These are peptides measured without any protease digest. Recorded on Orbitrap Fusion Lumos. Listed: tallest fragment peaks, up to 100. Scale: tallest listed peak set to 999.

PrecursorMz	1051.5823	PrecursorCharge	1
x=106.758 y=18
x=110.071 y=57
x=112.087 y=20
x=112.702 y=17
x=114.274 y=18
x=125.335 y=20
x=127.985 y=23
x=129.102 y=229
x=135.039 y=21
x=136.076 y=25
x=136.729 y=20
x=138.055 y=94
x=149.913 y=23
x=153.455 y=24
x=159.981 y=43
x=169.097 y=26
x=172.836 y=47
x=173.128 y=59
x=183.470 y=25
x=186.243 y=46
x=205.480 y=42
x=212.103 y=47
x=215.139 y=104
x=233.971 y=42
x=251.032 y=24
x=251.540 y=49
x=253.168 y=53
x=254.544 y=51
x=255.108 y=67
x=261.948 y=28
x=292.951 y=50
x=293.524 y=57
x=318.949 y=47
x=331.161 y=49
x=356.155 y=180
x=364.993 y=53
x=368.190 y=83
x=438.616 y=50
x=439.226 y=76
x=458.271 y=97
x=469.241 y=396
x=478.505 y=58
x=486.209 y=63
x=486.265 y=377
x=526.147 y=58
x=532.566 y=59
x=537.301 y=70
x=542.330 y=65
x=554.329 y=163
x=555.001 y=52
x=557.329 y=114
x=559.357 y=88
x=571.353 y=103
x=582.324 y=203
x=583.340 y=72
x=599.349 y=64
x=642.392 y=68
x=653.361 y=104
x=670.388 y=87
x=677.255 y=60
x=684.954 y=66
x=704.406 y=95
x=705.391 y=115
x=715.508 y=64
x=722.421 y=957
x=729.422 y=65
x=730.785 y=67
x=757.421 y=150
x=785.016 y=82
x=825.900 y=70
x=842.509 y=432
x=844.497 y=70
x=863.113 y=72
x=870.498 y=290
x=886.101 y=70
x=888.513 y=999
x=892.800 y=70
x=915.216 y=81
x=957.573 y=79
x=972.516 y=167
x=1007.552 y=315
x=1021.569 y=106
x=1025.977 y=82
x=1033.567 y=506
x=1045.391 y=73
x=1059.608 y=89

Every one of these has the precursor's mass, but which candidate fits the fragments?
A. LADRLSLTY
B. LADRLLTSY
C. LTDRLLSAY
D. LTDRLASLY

D - LTDRLASLY.

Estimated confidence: 0.99
Marked peaks:
112.087 → imm(R-NH3)
136.076 → imm(Y)
215.139 → b2
458.271 → a4
469.241 → b4-NH3
486.265 → b4
571.353 → a5
582.324 → b5-NH3
599.349 → b5
642.392 → a6
653.361 → b6-NH3
670.388 → b6
704.406 → y6-H2O
705.391 → y6-NH3
722.421 → y6
729.422 → a7
757.421 → b7
842.509 → a8
870.498 → b8
1033.567 → parent-H2O